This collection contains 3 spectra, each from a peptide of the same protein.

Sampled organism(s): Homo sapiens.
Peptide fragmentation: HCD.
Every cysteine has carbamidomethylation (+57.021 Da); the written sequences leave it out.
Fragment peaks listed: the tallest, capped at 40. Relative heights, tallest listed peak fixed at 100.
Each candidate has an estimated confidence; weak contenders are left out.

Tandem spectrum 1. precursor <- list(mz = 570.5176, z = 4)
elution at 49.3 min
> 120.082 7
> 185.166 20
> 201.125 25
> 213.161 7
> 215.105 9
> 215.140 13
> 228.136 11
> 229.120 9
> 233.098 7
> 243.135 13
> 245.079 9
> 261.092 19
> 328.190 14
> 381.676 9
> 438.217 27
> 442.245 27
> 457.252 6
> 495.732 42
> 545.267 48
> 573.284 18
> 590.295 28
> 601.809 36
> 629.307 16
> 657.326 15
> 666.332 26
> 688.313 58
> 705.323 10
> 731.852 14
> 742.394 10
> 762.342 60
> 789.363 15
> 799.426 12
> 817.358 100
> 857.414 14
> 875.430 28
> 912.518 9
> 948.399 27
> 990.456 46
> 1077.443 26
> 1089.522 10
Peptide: GRLDMDEMELVDLGDGRDKD (0.99)
Identified fragments:
LV-CO internal	185.166
LD-CO internal	201.125
LV internal	213.161
VD internal	215.105
EL-CO internal	215.140
LD internal	229.120
EM-CO internal	233.098
EL internal	243.135
DE internal	245.079
EM internal	261.092
LVD internal	328.190
y7^2+	381.676
y8^2+	438.217
b4	442.245
GRDK internal	457.252
y9^2+	495.732
y10^2+	545.267
b5	573.284
y5	590.295
y11^2+	601.809
y12-H2O^2+	657.326
y12^2+	666.332
b6	688.313
y6	705.323
y13^2+	731.852
y7	762.342
a7	789.363
b7	817.358
y8-H2O	857.414
y8	875.430
b8	948.399
y9	990.456
b9	1077.443
y10	1089.522

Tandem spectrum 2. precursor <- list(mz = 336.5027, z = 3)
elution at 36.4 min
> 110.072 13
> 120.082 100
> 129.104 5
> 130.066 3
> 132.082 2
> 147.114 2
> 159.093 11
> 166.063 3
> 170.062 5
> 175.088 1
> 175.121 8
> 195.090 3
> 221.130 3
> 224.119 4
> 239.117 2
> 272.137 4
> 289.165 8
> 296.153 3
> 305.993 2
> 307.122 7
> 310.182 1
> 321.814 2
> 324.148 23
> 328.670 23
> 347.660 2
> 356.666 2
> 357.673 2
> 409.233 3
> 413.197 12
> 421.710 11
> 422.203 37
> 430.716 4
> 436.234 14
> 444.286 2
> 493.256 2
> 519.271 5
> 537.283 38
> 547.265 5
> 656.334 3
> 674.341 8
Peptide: FWHTFNR (0.99)
Identified fragments:
immonium H	110.072
immonium F	120.082
immonium W	159.093
y1	175.121
HT internal	239.117
y2-NH3	272.137
y2	289.165
WH-CO internal	296.153
WH internal	324.148
y5-H2O^2+	328.670
y6-H2O^2+	421.710
y6-NH3^2+	422.203
y6^2+	430.716
y3	436.234
y4-H2O	519.271
y4	537.283
y5-H2O	656.334
y5	674.341

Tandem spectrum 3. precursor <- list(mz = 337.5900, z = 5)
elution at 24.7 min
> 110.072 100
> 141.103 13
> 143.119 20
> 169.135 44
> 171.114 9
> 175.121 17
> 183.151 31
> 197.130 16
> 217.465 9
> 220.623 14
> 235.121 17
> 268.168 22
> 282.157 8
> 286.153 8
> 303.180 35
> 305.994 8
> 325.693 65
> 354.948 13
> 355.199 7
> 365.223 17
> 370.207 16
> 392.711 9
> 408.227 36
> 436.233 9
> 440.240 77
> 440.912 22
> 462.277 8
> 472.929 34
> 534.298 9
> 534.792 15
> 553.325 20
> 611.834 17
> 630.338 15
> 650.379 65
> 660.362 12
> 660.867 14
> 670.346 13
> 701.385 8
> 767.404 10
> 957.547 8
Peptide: PVAPPHQGLHPIHQR (0.90)
Identified fragments:
immonium H	110.072
VA-CO internal	143.119
a2	169.135
VA internal	171.114
y1	175.121
b2	197.130
y5^3+	217.465
y3^2+	220.623
PH internal	235.121
b3	268.168
y2-NH3	286.153
y2	303.180
y5^2+	325.693
b7-H2O^2+	355.199
b4	365.223
b8^2+	392.711
y10^3+	408.227
HQGL internal	436.233
y3	440.240
b5	462.277
y12^3+	472.929
y9-NH3^2+	534.792
y4	553.325
y10^2+	611.834
PPHQGL internal	630.338
y5	650.379
y11^2+	660.362
y11^2+ isotope	660.867
PHQGLH internal	670.346
y8	957.547

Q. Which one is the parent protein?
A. Spermatogenesis-associated protein 13 (SPATA13, Q96N96).

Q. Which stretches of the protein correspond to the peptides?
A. GRLDMDEMELVDLGDGRDKD (500-519), PVAPPHQGLHPIHQR (600-614), FWHTFNR (640-646).

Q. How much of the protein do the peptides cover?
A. Together they cover 42 out of 652 residues (6%).